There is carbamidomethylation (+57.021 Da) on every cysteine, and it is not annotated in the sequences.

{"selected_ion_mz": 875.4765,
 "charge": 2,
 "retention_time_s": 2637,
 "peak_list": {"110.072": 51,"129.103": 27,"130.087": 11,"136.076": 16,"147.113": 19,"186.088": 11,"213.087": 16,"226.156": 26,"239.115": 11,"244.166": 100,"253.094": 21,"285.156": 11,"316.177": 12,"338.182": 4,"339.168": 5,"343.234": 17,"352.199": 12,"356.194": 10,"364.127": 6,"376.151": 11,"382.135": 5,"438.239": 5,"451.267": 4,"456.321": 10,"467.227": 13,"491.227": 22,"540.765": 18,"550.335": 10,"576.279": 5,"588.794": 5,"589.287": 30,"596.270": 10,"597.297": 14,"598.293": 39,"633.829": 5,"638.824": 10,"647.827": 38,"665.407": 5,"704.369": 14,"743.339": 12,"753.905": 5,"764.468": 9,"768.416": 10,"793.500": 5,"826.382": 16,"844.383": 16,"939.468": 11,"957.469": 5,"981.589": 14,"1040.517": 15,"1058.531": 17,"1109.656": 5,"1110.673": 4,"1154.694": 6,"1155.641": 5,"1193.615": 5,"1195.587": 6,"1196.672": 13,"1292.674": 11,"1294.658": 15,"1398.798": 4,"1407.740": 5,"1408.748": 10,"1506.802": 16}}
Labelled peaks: 244.166 -> y2 | 110.072 -> H immonium | 598.293 -> b10++ | 647.827 -> b11++ | 589.287 -> b10-H2O++ | 129.103 -> y1-H2O | 226.156 -> y2-H2O | 253.094 -> internal HN(+0.98) | 147.113 -> y1 | 1058.531 -> b9 | 343.234 -> y3 | 844.383 -> b7 | 1506.802 -> b13 | 826.382 -> b7-H2O | 1040.517 -> b9-H2O | 1294.658 -> b11 | 704.369 -> b12++ | 467.227 -> b4 | 743.339 -> b6 | 352.199 -> b3 | 130.087 -> y1-NH3 | 939.468 -> b8-H2O | 239.115 -> internal TH | 596.270 -> b5 | 768.416 -> y13++ | 456.321 -> y4 | 638.824 -> b11-H2O++ | 364.127 -> internal HN(+0.98)E-H2O | 1154.694 -> y10 | 1195.587 -> b10 | 957.469 -> b8 | 753.905 -> b13++ | 1407.740 -> b12 | 382.135 -> internal HN(+0.98)E | 793.500 -> y7 | 451.267 -> internal ITHV | 338.182 -> internal THV
Assignment: LTHN(+0.98)EFTITHVIVPK
Certainty: probable
Also possible: -
Mods: deamidation on N4 | Calculated monoisotopic mass: 1748.9461 Da | Explained intensity: 71% | Bonds covered: 13 of 14 | Protein match: AMSH-like protease (STAMBPL1, Q96FJ0) | Taxon: Homo sapiens | Precursor neutral mass: 1748.938 Da

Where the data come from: Sample species: Homo sapiens. The protease here was trypsin. Fragmentation = HCD.